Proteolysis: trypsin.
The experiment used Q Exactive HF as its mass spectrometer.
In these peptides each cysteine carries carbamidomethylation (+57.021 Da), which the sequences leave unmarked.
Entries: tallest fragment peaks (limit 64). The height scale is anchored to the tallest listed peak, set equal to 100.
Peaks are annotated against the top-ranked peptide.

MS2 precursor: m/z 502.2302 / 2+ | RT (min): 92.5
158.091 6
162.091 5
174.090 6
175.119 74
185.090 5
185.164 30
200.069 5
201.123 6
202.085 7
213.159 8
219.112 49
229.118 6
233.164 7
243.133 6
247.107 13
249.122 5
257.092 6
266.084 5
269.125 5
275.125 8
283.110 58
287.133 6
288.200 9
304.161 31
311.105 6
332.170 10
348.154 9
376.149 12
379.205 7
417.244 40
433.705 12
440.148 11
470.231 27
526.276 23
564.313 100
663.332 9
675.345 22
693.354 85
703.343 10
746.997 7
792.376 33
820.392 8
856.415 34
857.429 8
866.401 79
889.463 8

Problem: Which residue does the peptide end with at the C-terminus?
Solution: Arginine, R.

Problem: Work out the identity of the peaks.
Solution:
175.119,y1
304.161,y2
417.244,y3
564.313,y4
693.354,y5
856.415,y6
311.105,b2
440.148,b3
158.091,y1-NH3
287.133,y2-NH3
675.345,y5-H2O
247.107,b2-CH4SO
376.149,b3-CH4SO
283.110,a2
470.231,parent-CH4SO^2
243.133,internal IE

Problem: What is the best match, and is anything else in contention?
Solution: M(ox)YEFIER (0.99)

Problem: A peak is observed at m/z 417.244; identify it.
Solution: mz=417.244; ion=y3; description=the last 3 residues (IER), charge 1+

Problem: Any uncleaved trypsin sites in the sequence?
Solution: The peptide contains none.